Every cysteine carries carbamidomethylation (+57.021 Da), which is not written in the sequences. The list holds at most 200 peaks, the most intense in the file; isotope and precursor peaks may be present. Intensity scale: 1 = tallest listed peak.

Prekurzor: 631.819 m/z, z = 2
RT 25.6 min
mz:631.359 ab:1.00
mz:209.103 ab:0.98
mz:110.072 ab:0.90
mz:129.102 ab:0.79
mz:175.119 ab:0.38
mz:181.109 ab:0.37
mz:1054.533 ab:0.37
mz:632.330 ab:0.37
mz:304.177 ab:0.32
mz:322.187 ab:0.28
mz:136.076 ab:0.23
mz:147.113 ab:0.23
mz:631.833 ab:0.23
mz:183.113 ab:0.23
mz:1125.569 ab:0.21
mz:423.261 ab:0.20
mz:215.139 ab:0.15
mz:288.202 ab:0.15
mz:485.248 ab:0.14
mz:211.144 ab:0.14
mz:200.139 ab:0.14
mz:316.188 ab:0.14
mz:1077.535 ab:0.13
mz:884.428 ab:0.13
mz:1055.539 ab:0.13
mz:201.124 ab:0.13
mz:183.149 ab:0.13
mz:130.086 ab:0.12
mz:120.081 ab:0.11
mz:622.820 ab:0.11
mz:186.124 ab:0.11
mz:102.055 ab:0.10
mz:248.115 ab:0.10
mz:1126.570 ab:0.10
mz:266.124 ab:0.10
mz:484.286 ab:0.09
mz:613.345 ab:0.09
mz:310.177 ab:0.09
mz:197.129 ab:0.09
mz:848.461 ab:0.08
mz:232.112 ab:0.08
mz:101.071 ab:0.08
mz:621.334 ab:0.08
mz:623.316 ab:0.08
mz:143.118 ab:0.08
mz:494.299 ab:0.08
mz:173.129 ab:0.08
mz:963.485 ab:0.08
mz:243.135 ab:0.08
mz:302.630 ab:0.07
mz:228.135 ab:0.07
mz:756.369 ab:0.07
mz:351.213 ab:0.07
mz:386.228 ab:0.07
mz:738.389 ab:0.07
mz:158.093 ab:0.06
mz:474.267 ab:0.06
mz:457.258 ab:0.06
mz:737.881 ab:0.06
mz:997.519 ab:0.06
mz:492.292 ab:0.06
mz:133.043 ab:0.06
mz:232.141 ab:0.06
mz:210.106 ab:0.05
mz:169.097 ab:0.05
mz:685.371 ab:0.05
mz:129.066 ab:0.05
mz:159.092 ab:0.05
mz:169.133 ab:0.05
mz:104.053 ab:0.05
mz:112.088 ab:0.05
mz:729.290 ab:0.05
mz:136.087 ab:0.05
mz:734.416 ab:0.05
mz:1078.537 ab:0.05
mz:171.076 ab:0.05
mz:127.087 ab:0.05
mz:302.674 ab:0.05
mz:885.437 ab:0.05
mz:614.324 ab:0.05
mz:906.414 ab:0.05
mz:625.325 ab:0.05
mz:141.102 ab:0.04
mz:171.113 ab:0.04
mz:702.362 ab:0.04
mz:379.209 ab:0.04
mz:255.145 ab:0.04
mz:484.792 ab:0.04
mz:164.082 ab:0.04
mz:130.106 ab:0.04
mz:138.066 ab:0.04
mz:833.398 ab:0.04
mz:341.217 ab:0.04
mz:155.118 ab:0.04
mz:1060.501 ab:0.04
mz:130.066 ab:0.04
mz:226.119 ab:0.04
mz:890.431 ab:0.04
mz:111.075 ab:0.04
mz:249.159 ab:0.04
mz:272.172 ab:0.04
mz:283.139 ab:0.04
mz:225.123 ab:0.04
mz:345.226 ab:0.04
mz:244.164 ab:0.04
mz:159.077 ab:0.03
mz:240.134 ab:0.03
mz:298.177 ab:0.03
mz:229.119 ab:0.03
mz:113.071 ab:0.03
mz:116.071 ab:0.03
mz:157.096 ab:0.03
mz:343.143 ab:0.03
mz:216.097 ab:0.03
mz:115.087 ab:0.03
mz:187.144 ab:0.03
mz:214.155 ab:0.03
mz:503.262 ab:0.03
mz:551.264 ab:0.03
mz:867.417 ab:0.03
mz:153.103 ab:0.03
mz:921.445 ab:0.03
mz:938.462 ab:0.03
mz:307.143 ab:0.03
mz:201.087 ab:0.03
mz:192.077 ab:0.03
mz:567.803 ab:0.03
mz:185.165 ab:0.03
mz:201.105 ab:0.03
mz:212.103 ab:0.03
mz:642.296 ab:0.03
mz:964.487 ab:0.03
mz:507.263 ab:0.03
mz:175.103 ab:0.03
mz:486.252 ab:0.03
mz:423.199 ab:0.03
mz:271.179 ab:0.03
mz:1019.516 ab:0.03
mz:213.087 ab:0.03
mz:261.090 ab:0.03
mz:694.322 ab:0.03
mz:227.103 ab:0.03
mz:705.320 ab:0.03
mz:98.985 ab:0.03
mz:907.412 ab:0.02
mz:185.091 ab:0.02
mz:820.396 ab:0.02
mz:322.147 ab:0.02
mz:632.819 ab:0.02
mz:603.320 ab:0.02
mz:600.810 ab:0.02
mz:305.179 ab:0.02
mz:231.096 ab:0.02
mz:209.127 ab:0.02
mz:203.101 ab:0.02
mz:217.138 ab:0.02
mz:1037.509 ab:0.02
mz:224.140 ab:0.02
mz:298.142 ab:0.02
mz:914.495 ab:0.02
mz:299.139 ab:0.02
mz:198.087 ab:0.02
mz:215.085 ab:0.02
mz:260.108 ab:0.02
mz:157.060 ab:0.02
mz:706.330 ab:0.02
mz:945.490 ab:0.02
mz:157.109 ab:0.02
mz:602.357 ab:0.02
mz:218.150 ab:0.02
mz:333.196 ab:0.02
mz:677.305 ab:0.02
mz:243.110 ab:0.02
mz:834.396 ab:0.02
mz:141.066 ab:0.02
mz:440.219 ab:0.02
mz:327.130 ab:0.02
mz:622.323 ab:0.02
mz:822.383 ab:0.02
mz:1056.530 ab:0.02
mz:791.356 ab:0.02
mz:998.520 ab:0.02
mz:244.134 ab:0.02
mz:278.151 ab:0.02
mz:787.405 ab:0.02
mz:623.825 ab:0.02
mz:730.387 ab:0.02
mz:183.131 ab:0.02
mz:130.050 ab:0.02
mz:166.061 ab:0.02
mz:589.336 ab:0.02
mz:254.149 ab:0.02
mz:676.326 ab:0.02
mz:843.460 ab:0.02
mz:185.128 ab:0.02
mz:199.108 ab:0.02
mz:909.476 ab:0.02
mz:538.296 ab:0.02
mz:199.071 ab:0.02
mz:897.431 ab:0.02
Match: HAGIQMSSYLR (99%)
Explained intensity: 32%
Bond coverage: 9 of 10
Organism: Echinococcus multilocularis
Precursor neutral mass: 1261.623 Da
Order not fixed by the main ion series: S8-Y9
Fragment annotation: y1 175.119; y2 288.202; y4 538.296; y5 625.325; y6 756.369; y7 884.428; y8 997.519; y9 1054.533; y10 1125.569; b2 209.103; b3 266.124; b4 379.209; b5 507.263; y1-H2O 157.109; y1-NH3 158.093; y2-NH3 271.179; y9-NH3 1037.509; b3-H2O 248.115; a2 181.109; a4 351.213; imm(Q) 101.071; imm(M) 104.053; imm(H) 110.072; imm(R-NH3) 112.088; imm(Y) 136.076; imm(H) iso1 111.075; b2 iso1 210.106; y7 iso1 885.437; y8 iso1 998.520; y9 iso1 1055.539; y10 iso1 1126.570

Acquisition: The biological source of the sample is Echinococcus multilocularis. The study characterises the proteome of in vitro grown Echinococcus multilocularis metacestodes, comparing vesicle tissue, vesicle fluid and conditioned culture medium, plus vesicle fluid from infected mice, and uses targeted proteomics to follow uptake of HA-tagged antigen B subunits. Recorded for this sample: material: metacestode vesicle tissue; method: nanoLC C18, Q Exactive, data-dependent label-free. The enzyme used for digestion was trypsin. Peptides were fragmented with HCD.